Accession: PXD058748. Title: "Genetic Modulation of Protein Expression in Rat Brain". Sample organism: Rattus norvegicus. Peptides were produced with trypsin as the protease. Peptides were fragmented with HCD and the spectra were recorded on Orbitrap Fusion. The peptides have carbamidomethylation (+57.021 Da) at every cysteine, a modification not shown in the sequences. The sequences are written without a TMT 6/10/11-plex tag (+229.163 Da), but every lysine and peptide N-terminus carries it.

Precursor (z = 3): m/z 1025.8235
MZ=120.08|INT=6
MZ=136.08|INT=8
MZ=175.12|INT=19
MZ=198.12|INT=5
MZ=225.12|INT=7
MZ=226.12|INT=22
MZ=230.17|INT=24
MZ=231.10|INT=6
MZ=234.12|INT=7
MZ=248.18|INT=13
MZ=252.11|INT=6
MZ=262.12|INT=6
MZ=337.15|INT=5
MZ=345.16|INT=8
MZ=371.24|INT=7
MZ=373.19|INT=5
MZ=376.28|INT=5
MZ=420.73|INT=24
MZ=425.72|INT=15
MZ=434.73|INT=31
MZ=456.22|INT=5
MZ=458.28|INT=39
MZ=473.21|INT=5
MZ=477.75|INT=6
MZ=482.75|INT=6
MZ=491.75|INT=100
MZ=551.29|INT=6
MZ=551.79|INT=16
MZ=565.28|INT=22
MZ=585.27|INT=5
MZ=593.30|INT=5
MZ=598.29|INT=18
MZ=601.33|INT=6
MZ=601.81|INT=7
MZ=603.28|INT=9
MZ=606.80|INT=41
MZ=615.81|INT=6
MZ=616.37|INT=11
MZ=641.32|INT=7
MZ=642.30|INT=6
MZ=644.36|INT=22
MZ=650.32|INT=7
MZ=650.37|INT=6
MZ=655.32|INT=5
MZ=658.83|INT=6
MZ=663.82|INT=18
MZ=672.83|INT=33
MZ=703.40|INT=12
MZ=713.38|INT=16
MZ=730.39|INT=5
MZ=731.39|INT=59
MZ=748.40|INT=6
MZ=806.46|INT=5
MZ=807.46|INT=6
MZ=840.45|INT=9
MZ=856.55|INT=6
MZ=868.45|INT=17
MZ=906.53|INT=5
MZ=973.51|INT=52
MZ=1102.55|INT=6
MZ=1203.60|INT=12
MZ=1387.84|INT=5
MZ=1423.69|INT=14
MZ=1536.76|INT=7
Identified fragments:
120.08: F immonium
136.08: Y immonium
175.12: y1
198.12: int. PQ-CO
226.12: int. PQ
230.17: cleaved tag
231.10: int. TE
234.12: int. NF-CO
252.11: int. HN
262.12: int. NF
373.19: int. PQF
425.72: b5-H2O++
434.73: b5++
458.28: b2
482.75: b6-H2O++
491.75: b6++
565.28: b7++
603.28: int. PQFTE
606.80: b8-H2O++
615.81: b8++
616.37: a3
644.36: b3
663.82: b9-H2O++
672.83: b9++
703.40: a4
713.38: b4-H2O
731.39: b4
840.45: a5
868.45: b5
Candidates, best first:
* LDWSHNFTNM[Oxidation]LGYTEPQFTELMR	50%
* LDWSHNFTNMLGYTEPQFTELM[Oxidation]R	40%
These differ only in where the modification sits.
Neutral mass: 3074.449 Da